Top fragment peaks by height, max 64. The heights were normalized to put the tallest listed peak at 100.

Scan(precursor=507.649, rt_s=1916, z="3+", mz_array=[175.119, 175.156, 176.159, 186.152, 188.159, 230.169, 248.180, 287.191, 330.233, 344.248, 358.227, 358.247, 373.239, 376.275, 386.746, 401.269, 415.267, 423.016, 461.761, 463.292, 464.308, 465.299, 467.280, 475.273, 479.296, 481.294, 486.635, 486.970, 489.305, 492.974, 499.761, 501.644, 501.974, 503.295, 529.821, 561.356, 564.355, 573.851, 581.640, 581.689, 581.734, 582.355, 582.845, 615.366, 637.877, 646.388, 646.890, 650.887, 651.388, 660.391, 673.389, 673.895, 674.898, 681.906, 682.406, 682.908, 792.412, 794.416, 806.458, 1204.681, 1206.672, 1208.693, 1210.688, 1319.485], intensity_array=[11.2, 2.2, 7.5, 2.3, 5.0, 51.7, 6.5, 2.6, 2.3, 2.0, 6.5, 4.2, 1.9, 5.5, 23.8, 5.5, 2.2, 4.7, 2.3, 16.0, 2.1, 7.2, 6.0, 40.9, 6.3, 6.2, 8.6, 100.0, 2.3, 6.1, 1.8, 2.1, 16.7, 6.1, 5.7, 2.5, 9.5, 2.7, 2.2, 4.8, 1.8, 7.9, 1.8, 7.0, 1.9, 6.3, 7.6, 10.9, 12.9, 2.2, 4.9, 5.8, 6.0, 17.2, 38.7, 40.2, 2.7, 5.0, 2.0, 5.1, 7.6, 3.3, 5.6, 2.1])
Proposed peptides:
1) (+229.16)-QK(+229.16)NQTSK(+229.16): 90%
Modifications: a TMT 6/10/11-plex tag on the N-terminus, a TMT 6/10/11-plex tag on K2 and a TMT 6/10/11-plex tag on K7; Elemental formula: C57[13C]12H120N15[15N]3O19; Calculated mass: 1519.9291 Da; Cleavages seen: 6 of 6; From protein: Tropomodulin-3 (Tmod3, Q9JHJ0); Organism: Mus musculus; Measured neutral mass: 1519.925 Da; Residues the ladder does not order: none
Interpreted peaks: 230.169 intact tag, 501.974 precursor-17(3+), 564.355 y3, 582.355 y6(2+), 358.227 b1, 479.296 b4(2+), 529.821 b5(2+), 376.275 y1, 358.247 b2(2+), 573.851 y6-17(2+), 330.233 a1, 415.267 b3(2+), 501.644 precursor-18(3+), 806.458 y5

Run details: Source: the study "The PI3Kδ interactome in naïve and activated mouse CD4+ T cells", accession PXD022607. Sample origin: Mus musculus. Sample details: material: CD4+ T cell blasts; extract: streptavidin affinity purification; mixed: p110δ-AviTag vs control pull-down, unstimulated vs TCR-stimulated. The protease used was trypsin. The measurements used Q Exactive Plus as the mass spectrometer and HCD for fragmentation.